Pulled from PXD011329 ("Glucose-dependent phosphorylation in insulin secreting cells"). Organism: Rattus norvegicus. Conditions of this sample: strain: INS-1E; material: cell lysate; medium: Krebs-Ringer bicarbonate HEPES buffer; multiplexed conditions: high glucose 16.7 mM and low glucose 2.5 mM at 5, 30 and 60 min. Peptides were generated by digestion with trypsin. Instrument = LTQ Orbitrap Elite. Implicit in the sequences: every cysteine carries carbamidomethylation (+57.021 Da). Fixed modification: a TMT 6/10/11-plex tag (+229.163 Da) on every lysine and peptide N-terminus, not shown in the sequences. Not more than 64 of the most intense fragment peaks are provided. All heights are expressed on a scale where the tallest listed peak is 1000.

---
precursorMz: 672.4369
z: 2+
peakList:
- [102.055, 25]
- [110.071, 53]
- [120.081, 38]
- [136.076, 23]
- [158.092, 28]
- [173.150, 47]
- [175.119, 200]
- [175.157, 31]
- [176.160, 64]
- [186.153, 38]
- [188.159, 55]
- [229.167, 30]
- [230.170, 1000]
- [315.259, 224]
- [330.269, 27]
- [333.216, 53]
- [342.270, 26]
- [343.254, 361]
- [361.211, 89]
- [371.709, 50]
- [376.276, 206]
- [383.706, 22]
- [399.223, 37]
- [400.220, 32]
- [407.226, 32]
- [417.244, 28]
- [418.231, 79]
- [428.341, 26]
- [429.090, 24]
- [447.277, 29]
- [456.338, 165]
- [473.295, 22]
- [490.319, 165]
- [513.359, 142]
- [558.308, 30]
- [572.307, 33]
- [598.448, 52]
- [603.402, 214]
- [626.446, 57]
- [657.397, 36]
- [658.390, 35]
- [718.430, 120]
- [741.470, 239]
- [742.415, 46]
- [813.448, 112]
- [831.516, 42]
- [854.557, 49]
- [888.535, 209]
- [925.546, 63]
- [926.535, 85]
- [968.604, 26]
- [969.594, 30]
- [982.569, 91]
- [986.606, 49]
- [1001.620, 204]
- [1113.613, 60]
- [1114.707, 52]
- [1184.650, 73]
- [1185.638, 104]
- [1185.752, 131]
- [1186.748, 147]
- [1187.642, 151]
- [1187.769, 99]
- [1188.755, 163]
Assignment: IIGIDINK - 99%
Modified residues: only the fixed ones
Intensity explained: 57%
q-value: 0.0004
Neutral mass: 1342.859 Da
Residues the ladder does not order: none
Assignments: 230.17: intact tag, 315.26: a(1), 343.25: b(1), 376.28: y(1), 399.22: IGID internal, 428.34: a(2), 456.34: b(2), 473.30: y(2)-NH3, 490.32: y(2), 513.36: b(3), 598.45: a(4), 603.40: y(3), 626.45: b(4), 718.43: y(4), 741.47: b(5), 831.52: y(5), 854.56: b(6), 888.54: y(6), 968.60: b(7), 1001.62: y(7)